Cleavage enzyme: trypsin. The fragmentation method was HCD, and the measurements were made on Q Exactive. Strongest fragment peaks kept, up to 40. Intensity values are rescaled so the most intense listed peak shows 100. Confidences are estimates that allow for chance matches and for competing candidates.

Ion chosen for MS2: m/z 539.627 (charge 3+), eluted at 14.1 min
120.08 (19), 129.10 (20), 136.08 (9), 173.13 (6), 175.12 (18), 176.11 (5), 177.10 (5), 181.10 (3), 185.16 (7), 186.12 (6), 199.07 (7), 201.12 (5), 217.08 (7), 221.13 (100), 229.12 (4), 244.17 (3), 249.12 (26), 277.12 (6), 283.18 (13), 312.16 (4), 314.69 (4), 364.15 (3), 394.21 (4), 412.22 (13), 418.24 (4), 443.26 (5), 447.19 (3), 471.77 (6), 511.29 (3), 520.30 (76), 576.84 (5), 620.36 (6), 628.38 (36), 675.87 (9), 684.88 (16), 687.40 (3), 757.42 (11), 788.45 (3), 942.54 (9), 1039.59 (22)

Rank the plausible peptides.
1. TFESLPGKEPLKDR (99%)

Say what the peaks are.
| m/z | ion |
|---|---|
| 120.08 | Imm-F |
| 173.13 | internal SL-CO |
| 175.12 | y_1 |
| 186.12 | internal GK |
| 199.07 | internal ES-H2O |
| 201.12 | internal SL |
| 217.08 | internal ES |
| 221.13 | a_2 |
| 249.12 | b_2 |
| 277.12 | internal FE |
| 283.18 | internal PGK |
| 314.69 | y_5^2 |
| 364.15 | internal FES |
| 412.22 | internal PGKE |
| 418.24 | y_3 |
| 443.26 | y_7^2 |
| 447.19 | b_4-H2O |
| 471.77 | y_8^2 |
| 511.29 | y_9-H2O^2 |
| 520.30 | y_9^2 |
| 576.84 | y_10^2 |
| 620.36 | y_11^2 |
| 628.38 | y_5 |
| 675.87 | y_12-H2O^2 |
| 684.88 | y_12^2 |
| 757.42 | y_6 |
| 942.54 | y_8 |
| 1039.59 | y_9 |